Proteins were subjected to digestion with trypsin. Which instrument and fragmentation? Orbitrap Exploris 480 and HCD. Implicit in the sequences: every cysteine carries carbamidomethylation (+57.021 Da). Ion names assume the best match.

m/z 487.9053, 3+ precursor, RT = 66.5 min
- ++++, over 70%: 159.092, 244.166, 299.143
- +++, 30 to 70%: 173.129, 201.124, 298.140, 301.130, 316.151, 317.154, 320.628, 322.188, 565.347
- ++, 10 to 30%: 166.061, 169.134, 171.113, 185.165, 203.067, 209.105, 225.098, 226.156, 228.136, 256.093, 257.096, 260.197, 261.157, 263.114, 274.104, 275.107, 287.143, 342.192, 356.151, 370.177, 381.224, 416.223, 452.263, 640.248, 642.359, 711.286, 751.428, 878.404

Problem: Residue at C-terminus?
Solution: Lysine (K).

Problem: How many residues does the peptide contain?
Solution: Its length is 12 residues.

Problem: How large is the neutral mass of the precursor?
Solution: 1460.694 Da, which is the difference m/z − 1.00728 multiplied by 3.

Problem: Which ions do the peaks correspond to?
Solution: y2 244.166 | y3 381.224 | y4 452.263 | y5 565.347 | y6 751.428 | b2 301.130 | b4(2+) 263.114 | b5 640.248 | b5(2+) 320.628 | b6 711.286 | b6(2+) 356.151 | y2-18 226.156 | int LAH 322.188 | imm(W) 159.092

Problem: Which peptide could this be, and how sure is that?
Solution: YHSHDAWLAHPK, probability 0.99

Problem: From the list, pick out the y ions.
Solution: y2, y3, y4, y5 and y6.

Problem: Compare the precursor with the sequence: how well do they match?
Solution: Error in ppm: -0.6 (calculated m/z 487.9056).

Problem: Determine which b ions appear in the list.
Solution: b2, b4, b5 and b6.

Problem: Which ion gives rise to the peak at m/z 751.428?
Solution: m/z 751.428 is assigned as y6, that is, the last 6 residues (WLAHPK), charge 1+.